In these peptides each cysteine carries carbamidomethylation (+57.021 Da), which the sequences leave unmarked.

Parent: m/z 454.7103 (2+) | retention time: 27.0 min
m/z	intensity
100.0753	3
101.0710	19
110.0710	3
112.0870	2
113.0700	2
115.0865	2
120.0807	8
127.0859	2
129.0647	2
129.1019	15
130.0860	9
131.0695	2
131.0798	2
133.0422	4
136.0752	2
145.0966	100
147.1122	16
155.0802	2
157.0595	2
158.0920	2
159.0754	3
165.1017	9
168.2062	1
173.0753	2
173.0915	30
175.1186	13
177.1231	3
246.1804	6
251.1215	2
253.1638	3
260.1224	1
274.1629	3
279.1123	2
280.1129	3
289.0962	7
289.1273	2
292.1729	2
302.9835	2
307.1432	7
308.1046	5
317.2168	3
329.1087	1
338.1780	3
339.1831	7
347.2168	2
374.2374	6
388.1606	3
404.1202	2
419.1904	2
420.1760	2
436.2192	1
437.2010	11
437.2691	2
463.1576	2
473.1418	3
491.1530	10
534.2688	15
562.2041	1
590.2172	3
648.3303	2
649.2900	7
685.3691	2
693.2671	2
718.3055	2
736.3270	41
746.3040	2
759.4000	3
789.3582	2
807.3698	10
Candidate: TASDCGAVK [0.99]
Modified residues: only the fixed ones
Elemental formula: C35H61N11O15S
Calculated monoisotopic mass: 907.4069 Da
Precursor error: -1.0 ppm
Intensity explained: 67%
Backbone bonds with an ion: 8 of 8
Organism: Homo sapiens
Fragment matches: 101.0710 GA-CO internal, 129.0647 GA internal, 129.1019 y1-H2O, 130.0860 y1-NH3, 131.0798 AS-CO internal, 133.0422 Imm-C(cam), 145.0966 a2, 147.1122 y1, 155.0802 b2-H2O, 159.0754 AS internal, 173.0915 b2, 246.1804 y2, 260.1224 b3, 289.0962 CGA internal, 317.2168 y3, 374.2374 y4, 388.1606 CGAV internal, 404.1202 DCGA internal, 534.2688 y5, 649.2900 y6, 736.3270 y7, 789.3582 y8-H2O, 807.3698 y8

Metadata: Taxonomy: Homo sapiens. The sample: material: cultured cells incubated with human plasma; treatment: human plasma and biotin (TurboID proximity labeling); extract: streptavidin pull-down of biotinylated proteins. The proteins underwent trypsin digestion. The fragmentation method was HCD, and the measurements were made on Q Exactive.